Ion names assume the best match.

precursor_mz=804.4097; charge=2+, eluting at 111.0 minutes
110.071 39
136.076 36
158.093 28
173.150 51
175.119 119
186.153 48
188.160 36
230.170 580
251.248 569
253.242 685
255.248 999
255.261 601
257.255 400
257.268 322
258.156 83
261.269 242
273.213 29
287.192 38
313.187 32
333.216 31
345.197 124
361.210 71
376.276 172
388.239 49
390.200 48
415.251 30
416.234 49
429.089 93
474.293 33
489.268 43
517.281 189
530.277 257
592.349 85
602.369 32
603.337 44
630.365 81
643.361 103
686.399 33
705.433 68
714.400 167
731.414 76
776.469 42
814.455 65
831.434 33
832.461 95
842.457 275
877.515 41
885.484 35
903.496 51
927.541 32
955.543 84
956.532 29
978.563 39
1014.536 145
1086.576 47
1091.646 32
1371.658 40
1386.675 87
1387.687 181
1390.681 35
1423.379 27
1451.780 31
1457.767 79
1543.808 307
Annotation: 175.119 = y1, 287.192 = b1, 415.251 = b2, 530.277 = b3, 643.361 = b4, 714.400 = b5, 842.457 = b6, 955.543 = b7, 1086.576 = b8, 158.093 = y1-NH3, 258.156 = y2-CH4SO, 1014.536 = y9-CH4SO, 927.541 = a7, 230.170 = cleaved tag
Match: (tmt)-GQDLAQIMAEM(ox)R, 80% or (tmt)-GQDLAQIM(ox)AEMR, 10%
Protein match: Keratin 18a, tandem duplicate 1 (A0A3Q2DAG1)
Location: 248-259
Taxon: Cyprinodon variegatus
Neutral mass: 1606.805 Da
Apparently also in the isolation window: (tmt)-DATLTTALSEK(tmt) (2+, m/z 804.47): 376.276 = y1, 416.234 = b2, 517.281 = b3, 592.349 = y3, 630.365 = b4, 705.433 = y4, 731.414 = b5, 776.469 = y5, 832.461 = b6, 877.515 = y6, 903.496 = b7, 978.563 = y7, 1091.646 = y8

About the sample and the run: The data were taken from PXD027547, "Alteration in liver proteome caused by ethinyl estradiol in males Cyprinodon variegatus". Sample species: Cyprinodon variegatus. Sample conditions: run type: fraction series; material: liver; sex: male; TMT mix: 5 ethinyl estradiol 100 ng/L pools and 5 solvent control (DMSO) pools; time: 7 days exposure. Protein digestion was performed with trypsin. The instrument was LTQ Orbitrap Elite.